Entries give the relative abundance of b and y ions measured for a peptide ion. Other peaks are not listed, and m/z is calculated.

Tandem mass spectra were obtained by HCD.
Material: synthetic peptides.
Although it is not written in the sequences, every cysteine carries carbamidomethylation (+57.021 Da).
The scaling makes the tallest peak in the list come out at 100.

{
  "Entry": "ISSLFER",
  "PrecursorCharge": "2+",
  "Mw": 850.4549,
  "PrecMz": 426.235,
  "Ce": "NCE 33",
  "mass_to_charge": [175.119,201.123,288.155,304.162,451.230,564.314,651.346,738.378],
  "intensity": [29,14,3,5,23,10,61,100],
  "ion": ["y1","b2","b3","y2","y3","y4","y5","y6"]
}

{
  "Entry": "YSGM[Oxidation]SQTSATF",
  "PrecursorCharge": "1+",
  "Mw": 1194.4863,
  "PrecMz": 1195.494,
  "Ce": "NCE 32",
  "mass_to_charge": [308.124,455.159,542.192,670.250,771.298],
  "intensity": [57,100,38,61,45],
  "ion": ["b3","b4","b5","b6","b7"]
}

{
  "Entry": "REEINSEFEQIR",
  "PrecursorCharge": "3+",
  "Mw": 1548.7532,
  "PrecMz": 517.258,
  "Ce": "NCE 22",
  "mass_to_charge": [175.119,264.642,273.156,286.151,288.203,321.664,346.690,365.180,411.211,415.194,416.262,429.701,454.727,503.235,511.749,528.278,545.304,567.757,642.321,692.373,729.353,821.415,858.395,908.447,1005.464],
  "intensity": [8,3,3,1,7,6,30,12,2,14,21,5,6,4,2,26,47,3,37,100,22,10,33,11,4],
  "ion": ["y1","b4²⁺","y4²⁺","b2","y2","b5²⁺","y5²⁺","b6²⁺","y6²⁺","b3","y3","b7²⁺","y7²⁺","b8²⁺","y8²⁺","b4","y4","b9²⁺","b5","y5","b6","y6","b7","y7","b8"]
}

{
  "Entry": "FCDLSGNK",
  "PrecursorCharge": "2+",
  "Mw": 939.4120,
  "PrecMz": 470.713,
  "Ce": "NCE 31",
  "mass_to_charge": [147.113,261.156,308.106,318.177,397.179,405.209,423.133,518.293,633.320,793.351],
  "intensity": [14,15,23,27,12,52,23,44,100,76],
  "ion": ["y1","y2","b2","y3","y7²⁺","y4","b3","y5","y6","y7"]
}

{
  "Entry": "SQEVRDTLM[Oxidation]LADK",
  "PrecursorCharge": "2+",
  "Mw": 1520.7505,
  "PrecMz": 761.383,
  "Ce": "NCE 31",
  "mass_to_charge": [147.113,216.098,262.140,333.177,345.140,446.261,465.238,538.756,589.316,593.296,595.298,600.310,715.337,816.385,929.469,1076.504,1189.588,1260.625,1375.652],
  "intensity": [67,33,100,75,17,50,17,58,25,8,8,8,25,17,50,50,25,50,33],
  "ion": ["y1","b2","y2","y3","b3","y4","b8²⁺","b9²⁺","y10²⁺","y5","b10²⁺","b5","b6","b7","b8","b9","b10","b11","b12"]
}

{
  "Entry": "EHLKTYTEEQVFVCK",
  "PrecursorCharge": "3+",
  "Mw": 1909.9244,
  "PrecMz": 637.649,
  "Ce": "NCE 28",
  "mass_to_charge": [136.075,147.113,267.109,277.144,307.143,326.678,380.193,386.703,390.707,406.212,437.227,501.748,508.288,553.280,566.269,570.274,609.336,630.299,652.349,679.833,753.367,766.377,772.399,780.407,802.901,822.919,873.446,882.917,891.448,909.450,1002.489,1038.492,1131.532,1139.540,1259.590,1302.604,1403.651],
  "intensity": [16,16,39,4,70,4,14,3,3,35,4,9,2,100,21,3,5,39,71,18,5,11,6,34,3,21,4,1,6,26,7,13,8,5,5,2,4],
  "ion": ["imm(Y)","y1","b2","y4²⁺","y2","y5²⁺","b3","b6²⁺","y6²⁺","y3","b7²⁺","b8²⁺","b4","y4","b9²⁺","y9²⁺","b5","b10²⁺","y5","b11²⁺","b12²⁺","y12²⁺","b6","y6","b13²⁺","y13²⁺","b7","b14²⁺","y14²⁺","y7","b8","y8","b9","y9","b10","y10","y11"]
}

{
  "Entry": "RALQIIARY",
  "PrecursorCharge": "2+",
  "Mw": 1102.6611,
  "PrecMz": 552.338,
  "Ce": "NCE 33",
  "mass_to_charge": [182.081,338.182,341.230,348.232,409.219,461.801,469.288,522.303,582.372,635.388,695.456,763.446,766.493,876.530,947.567],
  "intensity": [66,11,9,9,10,100,37,23,79,21,64,24,54,40,60],
  "ion": ["y1","y2","b3","b6²⁺","y3","b8²⁺","b4","y4","b5","y5","b6","y6","b7","y7","y8"]
}

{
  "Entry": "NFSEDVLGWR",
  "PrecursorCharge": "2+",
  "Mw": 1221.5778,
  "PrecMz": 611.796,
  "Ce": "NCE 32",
  "mass_to_charge": [175.119,262.119,349.151,361.198,418.220,531.304,630.372,692.289,745.399,874.442,961.474,1108.542],
  "intensity": [9,23,3,3,21,21,18,1,22,27,100,2],
  "ion": ["y1","b2","b3","y2","y3","y4","y5","b6","y6","y7","y8","y9"]
}